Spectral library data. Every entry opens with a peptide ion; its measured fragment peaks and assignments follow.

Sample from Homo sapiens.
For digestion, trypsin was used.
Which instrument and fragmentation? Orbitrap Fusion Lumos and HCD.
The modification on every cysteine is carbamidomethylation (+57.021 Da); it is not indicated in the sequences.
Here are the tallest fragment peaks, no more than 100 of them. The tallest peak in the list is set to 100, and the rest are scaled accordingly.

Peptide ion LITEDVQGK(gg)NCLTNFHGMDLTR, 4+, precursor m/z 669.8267
	159.113;12
	170.265;5
	175.118;6 y1
	178.213;56
	178.232;8
	187.107;16 internal-DV-CO
	199.180;100 a2
	203.102;13 internal-TE-CO
	207.112;22
	215.103;4 internal-DV
	215.137;6 internal-IT
	226.118;6
	227.174;23 b2
	231.097;20 internal-TE
	346.125;46 internal-TED
	350.132;5
	384.154;6
	389.251;11 y3
	415.202;10 y7^2
	417.197;14
	425.868;10
	445.195;18 internal-TEDV
	477.907;10
	504.281;7 y4
	523.769;18
	544.255;6
	545.239;6
	545.751;11 y9^2
	557.313;8
	564.318;27
	573.261;6
	580.758;10
	596.282;11 y10^2
	629.288;13
	637.301;6
	638.293;20
	652.822;14 y11^2
	663.646;21
	673.814;28
	692.340;35 y6
	702.992;9
	730.350;13
	733.339;9
	740.683;7 y18^3
	741.019;14 y18^3 M+1
	759.812;7
	760.331;7
	777.417;9
	779.705;7
	789.864;24 y13^2
	798.370;8
	801.044;7 b20^3
	811.385;11 y7-H2O
	811.703;8
	817.381;41 y20^3
	818.401;11
	829.399;28 y7
	855.406;11
	858.506;16
	865.389;7
	899.446;6
	910.932;11 y14^2
	911.440;13 y14^2 M+1
	921.929;9
	922.409;8
	930.936;18 y15-NH3^2
	939.442;58 y15^2
	949.483;7
	976.467;16 y8
	986.455;12
	994.472;9 y16-H2O^2
	994.957;29 y16-NH3^2
	1003.468;13 y16^2
	1046.527;32
	1053.009;10 y17^2
	1053.498;14
	1090.516;9 y9
	1102.492;7
	1110.521;15 y18^2
	1113.620;7
	1155.306;8
	1191.554;17 y10
	1464.679;7 y12
	1579.708;8
Assignment confidence: 0.99